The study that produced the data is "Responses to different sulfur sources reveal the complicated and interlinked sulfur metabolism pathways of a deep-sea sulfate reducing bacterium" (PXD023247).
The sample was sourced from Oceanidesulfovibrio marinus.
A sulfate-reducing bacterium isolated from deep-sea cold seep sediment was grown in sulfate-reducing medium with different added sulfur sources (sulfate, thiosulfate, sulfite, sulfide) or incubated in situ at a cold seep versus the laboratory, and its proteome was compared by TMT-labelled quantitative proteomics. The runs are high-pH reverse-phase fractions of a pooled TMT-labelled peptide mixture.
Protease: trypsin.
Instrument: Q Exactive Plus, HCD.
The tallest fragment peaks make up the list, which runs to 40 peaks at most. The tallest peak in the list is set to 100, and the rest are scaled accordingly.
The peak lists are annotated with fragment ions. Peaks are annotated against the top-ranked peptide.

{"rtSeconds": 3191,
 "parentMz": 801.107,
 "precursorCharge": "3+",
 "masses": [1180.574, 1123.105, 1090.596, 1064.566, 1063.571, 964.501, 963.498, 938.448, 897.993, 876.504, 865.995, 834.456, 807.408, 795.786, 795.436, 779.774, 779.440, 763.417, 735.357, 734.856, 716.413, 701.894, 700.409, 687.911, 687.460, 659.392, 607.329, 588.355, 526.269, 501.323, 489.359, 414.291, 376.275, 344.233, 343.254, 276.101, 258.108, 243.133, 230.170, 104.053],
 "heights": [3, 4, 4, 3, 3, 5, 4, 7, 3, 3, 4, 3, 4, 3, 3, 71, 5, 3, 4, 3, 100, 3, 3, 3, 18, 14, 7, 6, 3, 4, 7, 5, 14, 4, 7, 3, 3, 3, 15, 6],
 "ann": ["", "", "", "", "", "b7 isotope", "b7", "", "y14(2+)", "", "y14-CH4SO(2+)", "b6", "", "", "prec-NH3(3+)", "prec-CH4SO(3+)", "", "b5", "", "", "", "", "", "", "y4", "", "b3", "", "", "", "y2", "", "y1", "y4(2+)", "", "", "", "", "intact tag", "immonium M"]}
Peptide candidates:
1. (+229.16)-YVDGVAEVM(+15.99)QEILPTLK(+229.16) plus a sodium ion in place of a proton (+21.982 Da), site not determined	toss-up, 40%